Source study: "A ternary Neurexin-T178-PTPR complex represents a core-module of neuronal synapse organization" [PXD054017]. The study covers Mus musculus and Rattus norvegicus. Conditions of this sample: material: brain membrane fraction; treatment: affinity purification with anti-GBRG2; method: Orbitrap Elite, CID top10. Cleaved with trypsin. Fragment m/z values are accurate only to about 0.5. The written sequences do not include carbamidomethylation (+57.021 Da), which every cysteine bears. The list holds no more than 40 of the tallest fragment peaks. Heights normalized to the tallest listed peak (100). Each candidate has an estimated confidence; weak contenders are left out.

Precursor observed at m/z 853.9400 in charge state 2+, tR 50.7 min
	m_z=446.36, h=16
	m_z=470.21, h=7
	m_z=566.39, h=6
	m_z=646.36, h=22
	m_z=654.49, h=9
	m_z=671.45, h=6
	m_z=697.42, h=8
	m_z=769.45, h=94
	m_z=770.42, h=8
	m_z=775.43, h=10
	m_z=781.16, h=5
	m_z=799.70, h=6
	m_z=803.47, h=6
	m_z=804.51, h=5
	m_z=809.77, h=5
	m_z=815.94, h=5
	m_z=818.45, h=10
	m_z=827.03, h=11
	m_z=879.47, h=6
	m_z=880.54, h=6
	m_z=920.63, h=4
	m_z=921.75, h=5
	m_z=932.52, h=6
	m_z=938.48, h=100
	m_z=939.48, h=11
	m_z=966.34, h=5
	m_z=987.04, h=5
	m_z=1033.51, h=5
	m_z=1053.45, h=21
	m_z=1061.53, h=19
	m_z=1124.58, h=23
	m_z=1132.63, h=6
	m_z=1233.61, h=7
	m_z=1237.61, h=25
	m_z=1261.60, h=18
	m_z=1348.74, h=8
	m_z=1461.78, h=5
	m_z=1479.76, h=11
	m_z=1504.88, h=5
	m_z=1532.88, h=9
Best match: ARLELADYEAESLAR (0.99)
Error: +1.1 ppm; Explained intensity: 83%; Neutral mass: 1705.865 Da; Order taken from the database: L3-E4, L13-A14
Explained peaks: 446.36 (y4), 646.36 (y6), 775.43 (y7), 938.48 (y8), 1053.45 (y9), 1124.58 (y10), 1237.61 (y11), 1479.76 (y13), 818.45 (y14^2), 470.21 (b4), 654.49 (b6), 769.45 (b7), 932.52 (b8), 1061.53 (b9), 1132.63 (b10), 1261.60 (b11), 1348.74 (b12), 1532.88 (b14), 566.39 (b5-NH3), 1033.51 (a9), 1233.61 (a11), 1504.88 (a14), 770.42 (b7 isotope), 939.48 (y8 isotope)